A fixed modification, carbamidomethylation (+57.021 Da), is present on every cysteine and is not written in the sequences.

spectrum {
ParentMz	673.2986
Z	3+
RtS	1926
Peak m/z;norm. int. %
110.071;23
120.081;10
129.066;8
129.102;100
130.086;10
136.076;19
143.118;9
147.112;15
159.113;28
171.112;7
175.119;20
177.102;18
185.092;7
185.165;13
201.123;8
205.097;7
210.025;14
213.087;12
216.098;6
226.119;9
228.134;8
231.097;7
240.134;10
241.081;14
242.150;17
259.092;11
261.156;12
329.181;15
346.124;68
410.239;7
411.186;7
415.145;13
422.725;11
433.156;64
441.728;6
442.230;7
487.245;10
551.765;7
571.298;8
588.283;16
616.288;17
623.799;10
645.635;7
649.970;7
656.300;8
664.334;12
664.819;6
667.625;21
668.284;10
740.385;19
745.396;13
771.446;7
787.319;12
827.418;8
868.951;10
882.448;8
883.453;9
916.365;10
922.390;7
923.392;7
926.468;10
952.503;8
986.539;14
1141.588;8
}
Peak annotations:
175.12 → y1+ +R
422.73 → y6++
487.25 → y7++ +E
551.77 → y8++ +E
616.29 → y9++ +E
787.32 → b6+
916.37 → b7+ +E
922.39 → b14++
827.42 → y6-NH3+
667.63 → parent-NH3+++
Sequence: RQEEEDEEEPTRWER (0.90)
Intensity explained: 13%
Protein match: Cupin type-1 domain-containing protein (LOC100780895, K7K4G2)
Taxon: Glycine max

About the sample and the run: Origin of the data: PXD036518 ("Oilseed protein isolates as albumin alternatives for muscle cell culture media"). Recorded for this sample: organism: Glycine max; material: soybean protein isolate; extract: alkaline extraction, acid precipitation, soluble at pH 7.2, ultrafiltration 3 kDa. Enzymatic digestion was performed using trypsin. The fragmentation method was HCD, and the measurements were made on Orbitrap Exploris 480.